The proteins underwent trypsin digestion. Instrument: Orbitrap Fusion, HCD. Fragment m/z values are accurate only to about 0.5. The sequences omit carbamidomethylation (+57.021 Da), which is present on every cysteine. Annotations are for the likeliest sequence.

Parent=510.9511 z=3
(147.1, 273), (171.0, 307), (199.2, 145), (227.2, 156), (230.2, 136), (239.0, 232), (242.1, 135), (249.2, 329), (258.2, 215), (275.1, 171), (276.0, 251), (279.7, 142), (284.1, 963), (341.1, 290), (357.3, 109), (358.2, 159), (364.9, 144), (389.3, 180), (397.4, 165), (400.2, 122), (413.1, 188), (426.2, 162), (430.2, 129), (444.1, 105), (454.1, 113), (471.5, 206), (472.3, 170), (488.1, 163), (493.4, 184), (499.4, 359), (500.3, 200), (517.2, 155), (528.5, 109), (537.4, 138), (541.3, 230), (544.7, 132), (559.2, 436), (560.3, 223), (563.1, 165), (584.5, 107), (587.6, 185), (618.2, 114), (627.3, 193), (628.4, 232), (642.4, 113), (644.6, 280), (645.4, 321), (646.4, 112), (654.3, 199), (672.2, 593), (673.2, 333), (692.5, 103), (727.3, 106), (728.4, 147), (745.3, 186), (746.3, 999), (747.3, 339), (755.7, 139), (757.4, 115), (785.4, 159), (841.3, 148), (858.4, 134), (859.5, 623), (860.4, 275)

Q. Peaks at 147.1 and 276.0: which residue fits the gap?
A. It works out to 128.9, which fits glutamate (E) (residue mass 129.0).

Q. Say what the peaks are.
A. [(147.1, "y1"), (276.0, "y2"), (389.3, "y3"), (517.2, "y4"), (746.3, "y6"), (859.5, "y7"), (430.2, "y7^2"), (242.1, "b2"), (559.2, "b5"), (672.2, "b6"), (785.4, "b7"), (628.4, "b11^2"), (627.3, "y5-H2O"), (654.3, "b6-H2O"), (645.4, "y5 or y11^2"), (673.2, "b6 13C"), (747.3, "y6 13C"), (860.4, "y7 13C")]

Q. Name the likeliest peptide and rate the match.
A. KIDDSILTQQLEK [very high]

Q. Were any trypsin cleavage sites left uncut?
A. Yes: after K1 (1 in all).

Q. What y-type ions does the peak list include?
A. y1, y2, y3, y4, y6 and y7.

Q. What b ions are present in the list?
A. b2, b5, b6, b7 and b11.

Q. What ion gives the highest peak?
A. The ion y6 gives the peak at m/z 746.3; it corresponds to the last 6 residues (TQQLEK), charge 1+.